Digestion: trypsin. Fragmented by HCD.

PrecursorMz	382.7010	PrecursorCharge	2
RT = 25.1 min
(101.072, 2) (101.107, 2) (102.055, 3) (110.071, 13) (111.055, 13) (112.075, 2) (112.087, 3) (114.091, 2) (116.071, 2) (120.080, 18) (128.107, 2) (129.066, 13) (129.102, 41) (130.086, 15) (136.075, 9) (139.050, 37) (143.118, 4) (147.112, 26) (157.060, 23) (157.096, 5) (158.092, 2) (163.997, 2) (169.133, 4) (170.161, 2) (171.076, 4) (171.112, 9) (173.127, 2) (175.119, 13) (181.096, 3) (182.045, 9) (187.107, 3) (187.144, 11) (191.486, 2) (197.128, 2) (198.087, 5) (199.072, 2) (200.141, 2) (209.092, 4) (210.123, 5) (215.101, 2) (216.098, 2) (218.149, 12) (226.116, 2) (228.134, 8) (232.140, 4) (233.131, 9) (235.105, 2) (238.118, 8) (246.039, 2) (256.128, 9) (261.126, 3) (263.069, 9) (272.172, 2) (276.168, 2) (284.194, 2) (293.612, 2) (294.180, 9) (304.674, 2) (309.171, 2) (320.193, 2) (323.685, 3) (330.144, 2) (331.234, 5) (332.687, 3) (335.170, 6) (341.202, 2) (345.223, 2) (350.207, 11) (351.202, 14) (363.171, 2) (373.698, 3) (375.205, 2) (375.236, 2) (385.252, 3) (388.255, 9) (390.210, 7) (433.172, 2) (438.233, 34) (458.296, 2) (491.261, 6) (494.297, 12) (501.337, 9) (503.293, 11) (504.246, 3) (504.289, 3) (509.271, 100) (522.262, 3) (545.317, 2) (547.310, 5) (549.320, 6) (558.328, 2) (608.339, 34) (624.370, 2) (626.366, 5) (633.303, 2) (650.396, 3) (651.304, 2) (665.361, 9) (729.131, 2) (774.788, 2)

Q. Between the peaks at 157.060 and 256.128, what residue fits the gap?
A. Gap of 99.068 observed, consistent with residue mass 99.068 for valine (V).

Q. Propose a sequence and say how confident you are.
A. [+42.0106]-GGVASGFK
Confidence: 0.99

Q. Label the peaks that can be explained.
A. {"y1": 147.112, "y2": 294.180, "y3": 351.202, "y4": 438.233, "y5": 509.271, "y6": 608.339, "y6^2": 304.674, "y7": 665.361, "b2": 157.060, "b3": 256.128, "y1-18": 129.102, "y1-17": 130.086, "y2-18": 276.168, "y5-18": 491.261, "b2-18": 139.050, "b3-18": 238.118, "a2": 129.066, "a3": 228.134, "precursor-18^2": 373.698, "internal VA-28": 143.118, "internal GV": 157.096, "internal VA": 171.112, "internal ASG-18": 198.087, "internal ASG": 216.098, "imm K": 101.107, "imm F": 120.080}

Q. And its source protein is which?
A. Gelsolin (GSN, P06396), residues 170 to 177.